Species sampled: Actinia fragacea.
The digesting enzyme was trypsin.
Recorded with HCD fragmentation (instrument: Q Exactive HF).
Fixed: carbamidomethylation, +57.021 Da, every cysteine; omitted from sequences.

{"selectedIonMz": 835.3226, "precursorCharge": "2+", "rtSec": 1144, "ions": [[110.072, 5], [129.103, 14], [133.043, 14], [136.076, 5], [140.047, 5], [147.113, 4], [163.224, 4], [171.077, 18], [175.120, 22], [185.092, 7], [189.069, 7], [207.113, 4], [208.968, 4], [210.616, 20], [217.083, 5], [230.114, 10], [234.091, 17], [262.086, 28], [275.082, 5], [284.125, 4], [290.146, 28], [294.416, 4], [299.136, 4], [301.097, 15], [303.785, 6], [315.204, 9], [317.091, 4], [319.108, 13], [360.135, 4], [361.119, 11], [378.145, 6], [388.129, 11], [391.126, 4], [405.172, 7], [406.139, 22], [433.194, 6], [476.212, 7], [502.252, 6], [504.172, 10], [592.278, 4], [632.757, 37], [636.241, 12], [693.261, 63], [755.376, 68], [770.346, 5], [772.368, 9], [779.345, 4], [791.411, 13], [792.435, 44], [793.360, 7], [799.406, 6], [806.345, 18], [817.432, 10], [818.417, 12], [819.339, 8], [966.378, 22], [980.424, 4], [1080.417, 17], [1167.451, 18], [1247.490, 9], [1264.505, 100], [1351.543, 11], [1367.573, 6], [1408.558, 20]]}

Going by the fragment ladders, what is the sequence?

Precursor record: m/z 835.3226 | charge 2+ | neutral mass 1668.631 Da.

y ladder (C-terminus first), start = water + proton (19.018):
y1 175.120: +156.102 = R
y2 290.146: +115.026 = D
y3 405.172: +115.026 = D
y4 476.212: +71.040 = A
y5 636.241: +160.029 = C(+57.02)
y6 693.261: +57.020 = G
y7 806.345: +113.084 = L/I
y8 966.378: +160.033 = C(+57.02)
y9 1080.417: +114.039 = N
y10 1167.451: +87.034 = S
y11 1264.505: +97.054 = P
y12 1351.543: +87.038 = S
y13 1408.558: +57.015 = G
From the final y ion to the full peptide (MH+): 261.08 = a gap (could be C(+57.02) + T, or M(+15.99) + N, in either order)

The b ladder begins at 1.007 (a proton) and is read from the N-terminus:
b2 262.086: +261.079 = a gap (could be C(+57.02) + T, or M(+15.99) + N, in either order)
b3 319.108: +57.022 = G
b4 406.139: +87.031 = S

From these steps alone: <gap 261.079>GSPSNCLGCADDR. Each L may be isoleucine.

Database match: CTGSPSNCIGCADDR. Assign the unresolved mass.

261.079 = C(+57.02)T (calculated 261.078)
Calculated mass 1668.629 Da; observed 1668.631 Da.

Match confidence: confident
Identified fragments: a1 133.043; y1 175.120; internal SP 185.092; a2 234.091; b2 262.086; internal NC 275.082; y2 290.146; internal PSN 299.136; b3-H2O 301.097; b3 319.108; a4 378.145; b4-H2O 388.129; y3 405.172; b4 406.139; y4 476.212; y11(2+) 632.757; y5 636.241; y6 693.261; y7 806.345; y8 966.378; y9 1080.417; y10 1167.451; y11-NH3 1247.490; y11 1264.505; y12 1351.543; y13 1408.558